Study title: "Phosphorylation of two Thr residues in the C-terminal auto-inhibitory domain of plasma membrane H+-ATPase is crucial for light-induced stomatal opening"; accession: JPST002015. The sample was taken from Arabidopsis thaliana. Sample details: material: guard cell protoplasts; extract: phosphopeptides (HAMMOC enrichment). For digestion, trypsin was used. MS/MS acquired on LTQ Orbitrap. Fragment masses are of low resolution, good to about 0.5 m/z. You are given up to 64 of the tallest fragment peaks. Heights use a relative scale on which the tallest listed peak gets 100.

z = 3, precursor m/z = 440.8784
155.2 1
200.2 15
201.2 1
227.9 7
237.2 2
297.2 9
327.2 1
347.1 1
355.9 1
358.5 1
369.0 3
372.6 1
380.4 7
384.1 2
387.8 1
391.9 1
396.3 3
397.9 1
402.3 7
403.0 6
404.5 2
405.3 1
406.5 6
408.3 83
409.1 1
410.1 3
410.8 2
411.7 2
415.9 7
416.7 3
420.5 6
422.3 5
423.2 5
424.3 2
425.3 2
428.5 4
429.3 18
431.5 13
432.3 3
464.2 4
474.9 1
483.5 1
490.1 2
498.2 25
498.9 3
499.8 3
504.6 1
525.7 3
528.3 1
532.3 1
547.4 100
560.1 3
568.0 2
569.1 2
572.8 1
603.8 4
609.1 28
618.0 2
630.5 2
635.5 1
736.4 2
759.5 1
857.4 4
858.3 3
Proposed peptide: NIVHPS[Phospho]FRDR
Match probability: 0.99
PTMs: phosphorylation on S6; Monoisotopic mass: 1319.6136 Da; Error: -0.2 ppm; Intensity explained: 60%; Bonds covered: 4 of 9; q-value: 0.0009; Order not fixed by the main ion series: V3-H4, P5-S6, F7-R10
Peak labels:
155.2 1 none
200.2 15 a2
201.2 1 none
227.9 7 b2
237.2 2 none
297.2 9 y4++
327.2 1 none
347.1 1 none
355.9 1 none
358.5 1 none
369.0 3 none
372.6 1 none
380.4 7 none
384.1 2 none
387.8 1 none
391.9 1 none
396.3 3 none
397.9 1 none
402.3 7 none
403.0 6 none
404.5 2 none
405.3 1 none
406.5 6 none
408.3 83 p-H3PO4+++
409.1 1 none
410.1 3 none
410.8 2 none
411.7 2 none
415.9 7 none
416.7 3 none
420.5 6 none
422.3 5 none
423.2 5 none
424.3 2 none
425.3 2 none
428.5 4 none
429.3 18 y6++ or b7-H2O++
431.5 13 none
432.3 3 none
464.2 4 b4
474.9 1 none
483.5 1 none
490.1 2 none
498.2 25 y7++ or y8-H3PO4++
498.9 3 none
499.8 3 none
504.6 1 none
525.7 3 none
528.3 1 none
532.3 1 none
547.4 100 y8++
560.1 3 none
568.0 2 none
569.1 2 none
572.8 1 none
603.8 4 y9++
609.1 28 none
618.0 2 none
630.5 2 none
635.5 1 none
736.4 2 none
759.5 1 none
857.4 4 none
858.3 3 none